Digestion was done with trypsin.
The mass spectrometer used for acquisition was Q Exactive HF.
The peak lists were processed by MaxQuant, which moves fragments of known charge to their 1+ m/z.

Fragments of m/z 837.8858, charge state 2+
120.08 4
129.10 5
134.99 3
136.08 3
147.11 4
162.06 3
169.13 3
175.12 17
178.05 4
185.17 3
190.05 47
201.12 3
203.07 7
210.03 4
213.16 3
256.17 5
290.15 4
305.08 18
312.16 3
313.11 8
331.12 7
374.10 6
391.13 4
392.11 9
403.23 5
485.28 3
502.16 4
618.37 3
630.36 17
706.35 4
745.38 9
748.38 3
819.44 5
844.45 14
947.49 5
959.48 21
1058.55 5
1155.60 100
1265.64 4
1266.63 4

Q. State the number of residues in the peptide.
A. Residue count: 14.

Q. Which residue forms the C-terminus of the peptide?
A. Arginine, R.

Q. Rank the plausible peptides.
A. (ac)-M(ox)DSQPVDVDNIIDR (confidence 99%)

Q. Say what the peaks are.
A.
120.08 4 unassigned
129.10 5 unassigned
134.99 3 unassigned
136.08 3 unassigned
147.11 4 unassigned
162.06 3 a1
169.13 3 unassigned
175.12 17 y1
178.05 4 unassigned
185.17 3 unassigned
190.05 47 b1
201.12 3 unassigned
203.07 7 int DS
210.03 4 unassigned
213.16 3 unassigned
256.17 5 unassigned
290.15 4 y2
305.08 18 b2
312.16 3 int PVD
313.11 8 int DSQ-H2O
331.12 7 int DSQ
374.10 6 b3-H2O
391.13 4 unassigned
392.11 9 b3
403.23 5 y3
485.28 3 unassigned
502.16 4 b4-H2O
618.37 3 unassigned
630.36 17 y5
706.35 4 unassigned
745.38 9 y6
748.38 3 unassigned
819.44 5 unassigned
844.45 14 y7
947.49 5 unassigned
959.48 21 y8
1058.55 5 y9
1155.60 100 y10
1265.64 4 y11-H2O
1266.63 4 y11-NH3

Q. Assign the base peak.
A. m/z: 1155.60 | Ion: y10 | Description: the last 10 residues (PVDVDNIIDR), charge 1+

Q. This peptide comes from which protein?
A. Serine/threonine-protein phosphatase PP1-2 (GLC7, P32598, Saccharomyces cerevisiae), residues 1 to 14.

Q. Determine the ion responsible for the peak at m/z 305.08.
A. The ion observed at m/z 305.08 is b2. It represents the first 2 residues (MD), charge 1+.